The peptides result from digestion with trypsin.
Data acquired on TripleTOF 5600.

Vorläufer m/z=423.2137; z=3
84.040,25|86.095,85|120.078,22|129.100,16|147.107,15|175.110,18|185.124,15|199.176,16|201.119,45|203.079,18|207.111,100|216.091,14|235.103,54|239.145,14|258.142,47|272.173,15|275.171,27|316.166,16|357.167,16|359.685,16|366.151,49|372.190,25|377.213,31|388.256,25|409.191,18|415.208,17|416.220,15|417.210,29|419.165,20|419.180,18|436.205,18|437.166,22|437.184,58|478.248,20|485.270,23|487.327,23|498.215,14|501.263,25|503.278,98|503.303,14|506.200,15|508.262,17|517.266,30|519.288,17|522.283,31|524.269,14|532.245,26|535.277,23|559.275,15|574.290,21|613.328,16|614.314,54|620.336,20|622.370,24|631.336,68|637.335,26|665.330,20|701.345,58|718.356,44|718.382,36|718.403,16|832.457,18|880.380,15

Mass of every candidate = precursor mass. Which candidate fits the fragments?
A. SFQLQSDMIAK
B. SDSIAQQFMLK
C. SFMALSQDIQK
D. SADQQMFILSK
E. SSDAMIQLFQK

SFMALSQDIQK, option C. How many b and y ions does each candidate match? 1 for A, 0 for B, 10 for C, 0 for D and 1 for E.

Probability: 99%
Identified fragments:
86.095 imm. L/I
120.078 imm. F
129.100 y1-H2O
207.111 a2
235.103 b2
258.142 y2-NH3
275.171 y2
316.166 int MAL
359.685 y6++
366.151 b3
388.256 y3
409.191 a4
417.210 parent-H2O+++
419.180 b4-H2O
437.184 b4
485.270 y4-H2O
503.278 y4
508.262 y9-H2O++
517.266 y9++
532.245 b5-H2O
613.328 y5-H2O
614.314 y5-NH3
631.336 y5
701.345 y6-NH3
718.382 y6
880.380 b8